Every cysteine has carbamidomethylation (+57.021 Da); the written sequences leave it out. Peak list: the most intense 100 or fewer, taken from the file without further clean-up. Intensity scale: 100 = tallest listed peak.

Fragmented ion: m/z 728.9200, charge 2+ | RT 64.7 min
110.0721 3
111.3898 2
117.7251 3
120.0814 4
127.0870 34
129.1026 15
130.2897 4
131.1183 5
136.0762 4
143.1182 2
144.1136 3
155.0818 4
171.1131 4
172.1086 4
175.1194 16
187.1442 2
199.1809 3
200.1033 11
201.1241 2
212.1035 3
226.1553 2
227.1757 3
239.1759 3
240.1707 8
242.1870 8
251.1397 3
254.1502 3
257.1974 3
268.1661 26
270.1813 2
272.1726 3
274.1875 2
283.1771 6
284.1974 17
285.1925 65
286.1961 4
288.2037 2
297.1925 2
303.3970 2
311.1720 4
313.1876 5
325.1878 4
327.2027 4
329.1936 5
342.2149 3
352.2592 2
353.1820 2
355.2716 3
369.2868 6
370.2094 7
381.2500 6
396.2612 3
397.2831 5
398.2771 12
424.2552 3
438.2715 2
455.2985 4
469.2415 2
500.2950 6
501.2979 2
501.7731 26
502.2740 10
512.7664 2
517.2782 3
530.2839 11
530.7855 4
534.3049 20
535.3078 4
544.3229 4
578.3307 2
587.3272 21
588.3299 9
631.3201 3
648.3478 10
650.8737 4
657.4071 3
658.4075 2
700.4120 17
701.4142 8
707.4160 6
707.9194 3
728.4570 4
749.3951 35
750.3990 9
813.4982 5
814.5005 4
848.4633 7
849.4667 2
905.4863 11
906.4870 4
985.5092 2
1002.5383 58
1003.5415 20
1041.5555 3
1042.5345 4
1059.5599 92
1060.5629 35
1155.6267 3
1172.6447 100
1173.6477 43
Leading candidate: IK[Carbamyl]LGPGVTNPYVR
Probability correct: 80%
Also possible: [Carbamyl]-IKLGPGVTNPYVR (10%)
Neutral mass: 1455.825 Da
Fragment assignments for the first candidate:
ion	m/z
y1	175.12
y2	274.19
y4	534.30
y5	648.35
y6	749.40
y7	848.46
y8	905.49
y9	1002.54
y9++	501.77
y10	1059.56
y10++	530.28
y11	1172.64
b2	285.19
b3	398.28
b4	455.30
y4-NH3	517.28
y5-NH3	631.32
y9-NH3	985.51
y10-H2O	1041.56
y10-NH3	1042.53
y11-NH3	1155.63
b2-NH3	268.17
b3-NH3	381.25
b4-NH3	438.27
a2	257.20
GP-CO internal	127.09
LG-CO internal	143.12
GP internal	155.08
LG internal	171.11
VT internal	201.12
NP internal	212.10
PGV internal	254.15
GPGV internal	311.17
LGPG internal	325.19
K[Carbamyl]LG internal	342.21
PGVTN internal	469.24
immonium Y	136.08
b2 13C	286.20
y9++ 13C	502.27
y10++ 13C	530.79
y4 13C	535.31
y6 13C	750.40
y7 13C	849.47
y8 13C	906.49
y9 13C	1003.54
y10 13C	1060.56
y11 13C	1173.65

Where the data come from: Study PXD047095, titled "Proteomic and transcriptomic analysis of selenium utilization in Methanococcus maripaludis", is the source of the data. The biological source of the sample is Methanococcus maripaludis. Experimental condition: strain: JJ (DSM 2067); genome: CP026606; material: cells; medium: McSe medium. The peptides result from digestion with trypsin. Acquisition details: instrument Q Exactive, fragmentation HCD.